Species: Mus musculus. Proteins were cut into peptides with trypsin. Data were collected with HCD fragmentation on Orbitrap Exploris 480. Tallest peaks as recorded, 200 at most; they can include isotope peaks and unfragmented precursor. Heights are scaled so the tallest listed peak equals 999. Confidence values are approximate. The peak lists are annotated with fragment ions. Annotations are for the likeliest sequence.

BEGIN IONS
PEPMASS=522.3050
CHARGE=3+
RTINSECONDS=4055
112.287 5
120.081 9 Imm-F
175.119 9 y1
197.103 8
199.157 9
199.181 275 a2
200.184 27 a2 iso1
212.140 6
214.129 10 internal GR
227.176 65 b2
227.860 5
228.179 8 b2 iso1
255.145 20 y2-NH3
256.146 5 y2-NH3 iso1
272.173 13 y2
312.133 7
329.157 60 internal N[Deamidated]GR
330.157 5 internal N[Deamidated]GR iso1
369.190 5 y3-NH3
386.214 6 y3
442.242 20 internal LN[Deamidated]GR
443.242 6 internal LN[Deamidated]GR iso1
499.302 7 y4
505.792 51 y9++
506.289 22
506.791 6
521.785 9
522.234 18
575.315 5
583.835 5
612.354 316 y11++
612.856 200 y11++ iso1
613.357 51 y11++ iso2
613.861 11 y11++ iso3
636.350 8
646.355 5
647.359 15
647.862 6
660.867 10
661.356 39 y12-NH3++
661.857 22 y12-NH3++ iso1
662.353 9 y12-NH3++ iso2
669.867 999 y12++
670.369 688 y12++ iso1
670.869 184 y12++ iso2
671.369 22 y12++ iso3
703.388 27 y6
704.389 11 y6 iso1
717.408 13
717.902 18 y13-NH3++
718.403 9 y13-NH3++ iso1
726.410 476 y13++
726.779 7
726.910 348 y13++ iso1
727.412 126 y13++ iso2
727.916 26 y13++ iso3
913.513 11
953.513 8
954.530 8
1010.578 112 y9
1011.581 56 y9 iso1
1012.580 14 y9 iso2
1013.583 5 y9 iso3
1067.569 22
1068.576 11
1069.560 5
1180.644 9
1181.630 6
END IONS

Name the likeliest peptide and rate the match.
ILN[Deamidated]GRPPLGFLNPR - 99%

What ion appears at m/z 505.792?
At m/z 505.792: y9++, corresponding to the last 9 residues (PPLGFLNPR), charge 2+.

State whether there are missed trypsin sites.
None.

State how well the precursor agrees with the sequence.
With a calculated m/z of 522.3035, the error comes to +3.0 ppm.